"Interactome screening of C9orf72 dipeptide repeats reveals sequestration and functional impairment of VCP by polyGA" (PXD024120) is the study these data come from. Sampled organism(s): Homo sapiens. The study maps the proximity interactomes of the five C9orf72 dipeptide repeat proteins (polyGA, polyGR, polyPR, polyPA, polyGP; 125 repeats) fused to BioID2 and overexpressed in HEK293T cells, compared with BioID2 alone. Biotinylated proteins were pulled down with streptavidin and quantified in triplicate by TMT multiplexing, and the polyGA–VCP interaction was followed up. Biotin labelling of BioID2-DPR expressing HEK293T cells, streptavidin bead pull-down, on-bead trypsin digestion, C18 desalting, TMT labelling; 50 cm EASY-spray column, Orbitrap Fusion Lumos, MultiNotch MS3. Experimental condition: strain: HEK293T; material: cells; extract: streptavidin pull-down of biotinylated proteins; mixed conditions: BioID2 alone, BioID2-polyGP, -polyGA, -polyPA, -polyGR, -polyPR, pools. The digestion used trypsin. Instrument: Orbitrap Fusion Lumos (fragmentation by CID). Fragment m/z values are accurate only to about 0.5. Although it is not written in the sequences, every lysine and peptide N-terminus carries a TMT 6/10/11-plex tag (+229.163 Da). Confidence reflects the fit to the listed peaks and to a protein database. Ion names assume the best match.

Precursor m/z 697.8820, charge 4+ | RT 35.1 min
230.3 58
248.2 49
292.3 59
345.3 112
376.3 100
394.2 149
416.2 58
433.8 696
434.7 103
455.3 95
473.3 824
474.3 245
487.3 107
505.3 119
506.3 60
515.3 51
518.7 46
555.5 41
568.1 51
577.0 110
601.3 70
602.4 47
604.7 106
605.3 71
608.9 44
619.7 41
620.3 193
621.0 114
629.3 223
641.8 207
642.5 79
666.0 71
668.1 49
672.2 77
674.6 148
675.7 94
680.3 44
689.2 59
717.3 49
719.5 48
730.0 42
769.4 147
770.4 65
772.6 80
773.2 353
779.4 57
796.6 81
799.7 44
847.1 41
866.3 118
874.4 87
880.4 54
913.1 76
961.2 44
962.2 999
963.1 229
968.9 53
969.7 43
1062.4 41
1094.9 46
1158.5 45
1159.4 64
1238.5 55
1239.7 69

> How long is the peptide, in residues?
It contains 18 residues.

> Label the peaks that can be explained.
376.3 -> y(1)+, 473.3 -> y(2)+, 601.3 -> y(3)+, 769.4 -> y(5)+, 866.3 -> y(6)+, 433.8 -> y(6)++, 487.3 -> b(2)+, 962.2 -> b(12)++, 641.8 -> b(12)+++, 1158.5 -> b(16)++, 455.3 -> y(2)-H2O+, 474.3 -> y(2)+ 13C, 770.4 -> y(5)+ 13C

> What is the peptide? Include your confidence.
QEQHEEEKTPEVPPAQPK
ID confidence: confident, 99%
Competing matches: none close

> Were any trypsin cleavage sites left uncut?
Yes; the enzyme missed 1, after K8.